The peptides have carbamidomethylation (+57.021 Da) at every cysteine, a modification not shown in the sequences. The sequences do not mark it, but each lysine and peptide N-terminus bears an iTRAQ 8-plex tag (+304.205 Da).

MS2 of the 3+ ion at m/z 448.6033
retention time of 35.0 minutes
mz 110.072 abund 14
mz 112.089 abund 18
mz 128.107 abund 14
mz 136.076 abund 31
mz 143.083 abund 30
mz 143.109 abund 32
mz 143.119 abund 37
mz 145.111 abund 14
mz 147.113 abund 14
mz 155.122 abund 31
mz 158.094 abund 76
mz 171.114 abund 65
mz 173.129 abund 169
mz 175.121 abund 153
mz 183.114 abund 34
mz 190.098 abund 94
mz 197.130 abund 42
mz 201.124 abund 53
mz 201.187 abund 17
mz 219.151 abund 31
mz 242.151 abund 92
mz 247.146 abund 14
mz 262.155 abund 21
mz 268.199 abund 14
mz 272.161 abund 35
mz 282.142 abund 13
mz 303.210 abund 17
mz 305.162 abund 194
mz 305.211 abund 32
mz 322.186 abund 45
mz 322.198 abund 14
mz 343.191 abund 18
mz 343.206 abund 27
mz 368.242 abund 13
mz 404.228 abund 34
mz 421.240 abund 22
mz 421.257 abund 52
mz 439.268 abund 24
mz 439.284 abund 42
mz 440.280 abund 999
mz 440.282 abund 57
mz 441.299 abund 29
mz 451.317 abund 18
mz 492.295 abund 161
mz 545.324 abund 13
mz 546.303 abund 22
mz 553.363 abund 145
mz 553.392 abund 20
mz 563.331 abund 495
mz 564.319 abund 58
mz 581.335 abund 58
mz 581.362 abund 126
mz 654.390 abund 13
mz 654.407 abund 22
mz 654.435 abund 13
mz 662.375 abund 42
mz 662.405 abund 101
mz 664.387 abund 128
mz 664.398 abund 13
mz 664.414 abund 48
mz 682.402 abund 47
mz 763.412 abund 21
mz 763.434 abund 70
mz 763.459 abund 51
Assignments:
- y1, 175.121
- y2, 322.186
- y3, 421.257
- y4, 492.295
- y5, 563.331
- y6, 662.405
- y7, 763.434
- b2, 581.362
- b3, 682.402
- y1-NH3, 158.094
- y2-NH3, 305.162
- y3-NH3, 404.228
- y5-NH3, 546.303
- b3-H2O, 664.398
- b4-H2O, 763.459
- a1, 440.280
- a2, 553.363
- a3, 654.407
- AA internal, 143.083
- VA-CO internal, 143.119
- VA internal, 171.114
- TV-CO internal, 173.129
- TV-H2O internal, 183.114
- TV internal, 201.124
- VF-CO internal, 219.151
- VAA internal, 242.151
- VF internal, 247.146
- TVA internal, 272.161
- imm Y, 136.076
- cleaved tag, 305.211
Sequences that fit:
  YLTVAAVFR	0.99
Modifications: only the fixed ones; Molecular formula: C57[13C]7H102N15[15N]O15; Theoretical neutral mass: 1342.7916 Da; Error: -2.6 ppm; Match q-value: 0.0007; Precursor neutral mass: 1342.788 Da

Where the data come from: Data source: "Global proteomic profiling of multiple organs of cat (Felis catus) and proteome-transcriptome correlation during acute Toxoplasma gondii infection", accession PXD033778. The sample was prepared from Felis catus. Recorded for this sample: time: 7 days post-infection. Peptides were generated by digestion with trypsin. Acquired on TripleTOF 5600.